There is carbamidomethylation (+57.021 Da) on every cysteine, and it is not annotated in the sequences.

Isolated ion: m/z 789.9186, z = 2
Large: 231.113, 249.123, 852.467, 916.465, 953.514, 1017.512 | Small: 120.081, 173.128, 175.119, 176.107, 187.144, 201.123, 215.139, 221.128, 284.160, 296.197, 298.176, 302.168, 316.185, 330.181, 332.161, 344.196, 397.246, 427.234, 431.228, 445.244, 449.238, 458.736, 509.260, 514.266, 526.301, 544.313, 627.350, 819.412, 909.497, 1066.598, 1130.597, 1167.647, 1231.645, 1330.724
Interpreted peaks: 175.119 [y1 +R] | 819.412 [y7] | 916.465 [y8 +P] | 458.736 [y8^2] | 1017.512 [y9 +T] | 509.260 [y9^2] | 1130.597 [y10 +L] | 1231.645 [y11 +T] | 1330.724 [y12 +V] | 249.123 [b2 +FT] | 449.238 [b4 +VT] | 852.467 [y8-CH4SO] | 953.514 [y9-CH4SO] | 1066.598 [y10-CH4SO] | 1167.647 [y11-CH4SO] | 231.113 [b2-H2O] | 330.181 [b3-H2O] | 431.228 [b4-H2O] | 544.313 [b5-H2O] | 221.128 [a2] | 173.128 [TV-CO internal] | 187.144 [TL-CO internal] | 201.123 [TV internal] | 215.139 [TL internal] | 284.160 [TVT-H2O internal] | 298.176 [TLT-H2O internal] | 302.168 [TVT internal] | 316.185 [TLT internal] | 120.081 [immonium F]
Peptide: FTVTLTPGM(+15.99)NNIVR, 99%
Elemental formula: C69H115N19O21S
Theoretical neutral mass: 1577.8236 Da
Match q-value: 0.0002
Neutral mass: 1577.823 Da
Order not fixed by the main ion series: F1-T2, G8-V13

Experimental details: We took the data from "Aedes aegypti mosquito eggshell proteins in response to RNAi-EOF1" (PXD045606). This one is from Aedes aegypti aegypti. Conditions of this sample: material: eggshell from mature ovarian follicles; extract: 6 M guanidine hydrochloride extraction, gel band; time: 4 days after blood meal. Cleaved with trypsin. MS instrument: Q Exactive Plus.